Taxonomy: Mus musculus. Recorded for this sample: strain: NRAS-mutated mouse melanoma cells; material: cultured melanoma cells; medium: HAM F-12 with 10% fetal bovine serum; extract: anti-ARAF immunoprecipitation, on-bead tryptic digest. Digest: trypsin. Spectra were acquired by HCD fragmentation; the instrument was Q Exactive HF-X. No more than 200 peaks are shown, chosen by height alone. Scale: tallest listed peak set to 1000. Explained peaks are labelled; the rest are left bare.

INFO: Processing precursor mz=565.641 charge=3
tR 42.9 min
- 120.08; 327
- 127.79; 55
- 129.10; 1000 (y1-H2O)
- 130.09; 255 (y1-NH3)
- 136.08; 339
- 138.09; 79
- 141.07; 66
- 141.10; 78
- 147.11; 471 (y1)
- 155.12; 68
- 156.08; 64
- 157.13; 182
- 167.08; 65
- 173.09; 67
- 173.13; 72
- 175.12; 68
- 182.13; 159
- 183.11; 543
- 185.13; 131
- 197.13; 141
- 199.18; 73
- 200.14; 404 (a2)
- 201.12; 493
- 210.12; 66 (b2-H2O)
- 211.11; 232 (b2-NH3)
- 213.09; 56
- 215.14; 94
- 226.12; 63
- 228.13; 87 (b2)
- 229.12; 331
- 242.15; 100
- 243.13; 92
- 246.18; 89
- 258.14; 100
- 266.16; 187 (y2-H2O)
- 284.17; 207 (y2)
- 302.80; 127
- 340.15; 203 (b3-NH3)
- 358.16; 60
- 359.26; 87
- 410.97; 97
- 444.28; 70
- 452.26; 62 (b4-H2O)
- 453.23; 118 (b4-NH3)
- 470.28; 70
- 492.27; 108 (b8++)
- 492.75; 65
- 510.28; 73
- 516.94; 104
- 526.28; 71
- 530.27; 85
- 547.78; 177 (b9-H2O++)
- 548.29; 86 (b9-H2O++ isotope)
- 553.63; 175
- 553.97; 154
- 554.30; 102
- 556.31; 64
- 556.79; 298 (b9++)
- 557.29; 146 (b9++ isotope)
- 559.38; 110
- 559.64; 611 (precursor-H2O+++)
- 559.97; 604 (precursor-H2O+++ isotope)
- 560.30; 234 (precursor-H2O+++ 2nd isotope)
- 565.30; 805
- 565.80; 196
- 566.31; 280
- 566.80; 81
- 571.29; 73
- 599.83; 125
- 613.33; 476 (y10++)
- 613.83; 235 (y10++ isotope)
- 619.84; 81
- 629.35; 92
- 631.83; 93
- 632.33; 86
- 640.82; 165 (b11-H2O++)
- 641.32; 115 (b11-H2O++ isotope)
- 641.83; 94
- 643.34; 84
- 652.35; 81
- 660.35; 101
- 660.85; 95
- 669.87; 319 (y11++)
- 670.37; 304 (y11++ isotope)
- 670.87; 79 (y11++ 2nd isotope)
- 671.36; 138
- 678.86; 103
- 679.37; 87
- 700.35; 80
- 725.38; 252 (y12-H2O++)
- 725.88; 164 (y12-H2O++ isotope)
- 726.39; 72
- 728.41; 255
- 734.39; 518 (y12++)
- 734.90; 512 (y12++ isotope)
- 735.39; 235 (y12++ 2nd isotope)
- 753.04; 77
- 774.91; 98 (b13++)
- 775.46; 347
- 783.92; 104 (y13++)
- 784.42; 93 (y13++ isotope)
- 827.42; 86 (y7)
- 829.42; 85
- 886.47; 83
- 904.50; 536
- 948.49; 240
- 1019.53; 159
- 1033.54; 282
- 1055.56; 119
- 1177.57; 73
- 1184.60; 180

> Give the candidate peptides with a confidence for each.
1. QVELIERDEVSLHK (0.99)

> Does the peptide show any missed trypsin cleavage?
1 skipped, after R7.

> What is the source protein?
E3 ubiquitin-protein ligase BRE1A (Rnf20, Q5DTM8), residues 419 to 432.